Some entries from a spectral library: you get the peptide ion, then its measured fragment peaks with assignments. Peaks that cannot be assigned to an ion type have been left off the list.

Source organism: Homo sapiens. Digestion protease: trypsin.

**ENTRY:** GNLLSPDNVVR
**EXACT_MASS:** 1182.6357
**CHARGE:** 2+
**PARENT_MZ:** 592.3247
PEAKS
786.41: 100 (y7)
699.38: 85 (y6)
899.50: 49 (y8)
487.30: 15 (y4)
285.15: 11 (b3)
485.28: 6 (b5)
881.48: 4 (y8-H2O)
1012.58: 4 (y9)
314.21: 3 (internal LLS)
468.25: 3 (b5-NH3)
470.27: 3 (y4-NH3)
583.32: 2 (p-H2O(2+))
267.14: 2 (b3-H2O)
602.32: 2 (y5)
P(correct): 99%